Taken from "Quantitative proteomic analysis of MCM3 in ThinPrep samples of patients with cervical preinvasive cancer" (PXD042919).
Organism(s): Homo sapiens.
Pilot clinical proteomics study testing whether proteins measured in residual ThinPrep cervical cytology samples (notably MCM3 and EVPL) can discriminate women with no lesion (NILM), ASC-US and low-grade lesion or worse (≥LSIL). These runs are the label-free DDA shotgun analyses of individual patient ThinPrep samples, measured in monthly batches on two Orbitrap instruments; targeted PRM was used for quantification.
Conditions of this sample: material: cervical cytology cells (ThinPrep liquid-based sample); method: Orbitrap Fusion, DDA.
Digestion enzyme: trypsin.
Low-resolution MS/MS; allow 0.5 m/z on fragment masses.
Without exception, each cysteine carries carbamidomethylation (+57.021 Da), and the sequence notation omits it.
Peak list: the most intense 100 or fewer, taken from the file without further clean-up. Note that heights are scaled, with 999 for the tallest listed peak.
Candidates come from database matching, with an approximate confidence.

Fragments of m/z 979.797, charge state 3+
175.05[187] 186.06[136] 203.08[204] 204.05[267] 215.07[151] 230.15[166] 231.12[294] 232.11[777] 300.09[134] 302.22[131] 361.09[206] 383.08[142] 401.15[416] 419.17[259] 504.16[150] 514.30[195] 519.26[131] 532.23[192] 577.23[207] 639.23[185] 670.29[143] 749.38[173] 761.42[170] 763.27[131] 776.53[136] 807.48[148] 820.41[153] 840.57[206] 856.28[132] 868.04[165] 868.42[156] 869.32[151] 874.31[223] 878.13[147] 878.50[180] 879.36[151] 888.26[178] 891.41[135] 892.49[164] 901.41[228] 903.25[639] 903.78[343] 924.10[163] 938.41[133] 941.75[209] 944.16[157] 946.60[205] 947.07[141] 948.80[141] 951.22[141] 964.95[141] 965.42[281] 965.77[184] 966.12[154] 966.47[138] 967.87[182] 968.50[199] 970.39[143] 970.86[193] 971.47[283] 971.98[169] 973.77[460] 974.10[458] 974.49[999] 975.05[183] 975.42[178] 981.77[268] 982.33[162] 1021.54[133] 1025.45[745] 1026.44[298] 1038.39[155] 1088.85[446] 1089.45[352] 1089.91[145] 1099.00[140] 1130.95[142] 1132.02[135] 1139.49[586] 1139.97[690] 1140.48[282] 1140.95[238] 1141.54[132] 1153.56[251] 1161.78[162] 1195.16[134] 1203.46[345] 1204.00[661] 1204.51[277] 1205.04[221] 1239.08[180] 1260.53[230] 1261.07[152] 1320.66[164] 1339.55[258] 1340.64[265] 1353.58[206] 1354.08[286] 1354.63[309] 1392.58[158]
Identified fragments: 175.05 -> y1 | 203.08 -> a2 | 231.12 -> b2 | 232.11 -> y2 | 300.09 -> b3-H2O | 401.15 -> b4-H2O or y4-NH3 | 419.17 -> b4 | 514.30 -> b5-H2O | 519.26 -> y5 | 532.23 -> b5 | 749.38 -> y7 | 761.42 -> b7 | 878.50 -> y8 | 903.25 -> y24(3+) or b24(3+) | 973.77 -> prec-H2O(3+) | 974.49 -> y17(2+) | 1025.45 -> y9 | 1026.44 -> y9 iso1 | 1038.39 -> y18(2+) | 1088.85 -> y19(2+) | 1139.97 -> y20(2+) | 1153.56 -> y10 | 1204.00 -> y21(2+) | 1260.53 -> b22(2+) or y22(2+) | 1339.55 -> y12 | 1340.64 -> y12 iso1 | 1353.58 -> b24(2+) | 1354.63 -> y24(2+)
Proposed sequence: TESTLKTTQFSCTLGEKFEETTADGR, 99%
PTMs: only the fixed ones
Formula: C123H197N33O48S
Calculated mass: 2936.3709 Da
Bonds covered: 15 of 25
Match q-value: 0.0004
Order not shown by the fragments: T1-E2, S3-T4, F10-L14, G15-E16, E20-T21, T22-D24